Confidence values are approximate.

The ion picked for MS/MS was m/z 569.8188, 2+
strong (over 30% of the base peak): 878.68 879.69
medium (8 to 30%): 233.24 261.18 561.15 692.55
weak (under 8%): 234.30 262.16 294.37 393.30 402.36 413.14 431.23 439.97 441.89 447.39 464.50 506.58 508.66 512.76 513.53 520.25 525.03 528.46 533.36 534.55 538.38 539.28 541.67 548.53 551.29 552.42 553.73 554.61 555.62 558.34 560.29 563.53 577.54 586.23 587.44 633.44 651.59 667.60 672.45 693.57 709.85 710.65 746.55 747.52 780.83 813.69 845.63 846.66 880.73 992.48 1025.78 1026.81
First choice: LFWDALVFK
Posterior probability: 99%
Other contenders: none found
PTMs: none | Chemical formula: C59H83N11O12 | Share of listed intensity explained: 73% | Cleavages seen: 6 of 8 | Neutral mass: 1137.623 Da | Order not fixed by the main ion series: A5-L6, F8-K9
Interpreted peaks: {"878.68": "y7", "879.69": "y7 13C", "261.18": "b2", "561.15": "prec-18^2+", "233.24": "a2", "692.55": "y6", "439.97": "y7^2+", "845.63": "b7", "513.53": "y8^2+", "393.30": "y3", "846.66": "b7 13C", "577.54": "y5", "294.37": "y2", "693.57": "y6 13C", "1025.78": "y8"}

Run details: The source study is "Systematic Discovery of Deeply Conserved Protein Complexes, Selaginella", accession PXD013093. The material is from Selaginella moellendorffii. Digestion enzyme: trypsin. Measurements were performed with Orbitrap Fusion Lumos as the instrument. Expect fragment mass errors of up to 0.5 m/z.